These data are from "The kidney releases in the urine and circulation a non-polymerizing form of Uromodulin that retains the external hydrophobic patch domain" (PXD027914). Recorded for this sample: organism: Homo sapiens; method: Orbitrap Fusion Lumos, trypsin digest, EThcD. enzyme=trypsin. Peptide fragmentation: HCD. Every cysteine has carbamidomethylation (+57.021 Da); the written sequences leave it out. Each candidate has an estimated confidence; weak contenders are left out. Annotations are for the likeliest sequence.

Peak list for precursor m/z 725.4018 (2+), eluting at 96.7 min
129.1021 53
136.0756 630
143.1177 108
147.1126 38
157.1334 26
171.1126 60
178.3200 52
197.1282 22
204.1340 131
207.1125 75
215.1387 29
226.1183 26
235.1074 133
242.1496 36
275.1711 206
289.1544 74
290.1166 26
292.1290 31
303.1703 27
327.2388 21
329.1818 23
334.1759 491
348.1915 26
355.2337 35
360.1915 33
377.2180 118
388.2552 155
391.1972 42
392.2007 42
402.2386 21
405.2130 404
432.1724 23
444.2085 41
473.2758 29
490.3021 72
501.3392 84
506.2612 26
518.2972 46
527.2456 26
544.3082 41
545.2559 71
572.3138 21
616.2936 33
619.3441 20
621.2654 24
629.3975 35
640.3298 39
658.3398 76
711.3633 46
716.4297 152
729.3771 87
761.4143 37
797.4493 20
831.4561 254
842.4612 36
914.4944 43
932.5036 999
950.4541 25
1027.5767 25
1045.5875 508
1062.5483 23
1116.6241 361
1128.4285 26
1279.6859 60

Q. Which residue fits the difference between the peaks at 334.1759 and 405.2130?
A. The observed gap, 71.0371, agrees with the residue mass of alanine (A), 71.0371.

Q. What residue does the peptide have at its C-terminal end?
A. K (lysine).

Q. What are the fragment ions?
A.
129.1021  y1-H2O
136.0756  immonium Y
143.1177  a2
147.1126  y1
171.1126  b2
197.1282  int IT-H2O
204.1340  y2
207.1125  int YA-CO
215.1387  int IT
235.1074  int YA
242.1496  int QL
275.1711  y3
329.1818  int SQL
334.1759  b3
348.1915  int LYA
355.2337  int QLL
377.2180  a4
388.2552  y4
405.2130  b4
432.1724  int TDSQ
444.2085  int DSQL
490.3021  a5
501.3392  y5
518.2972  b5
619.3441  b6
629.3975  y6
716.4297  y7
831.4561  y8
914.4944  y9-H2O
932.5036  y9
1027.5767  y10-H2O
1045.5875  y10
1062.5483  b10
1116.6241  y11
1279.6859  y12

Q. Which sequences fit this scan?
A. GLYAITDSQLLAGK
Est. probability: 99%
Not ruled out: none in contention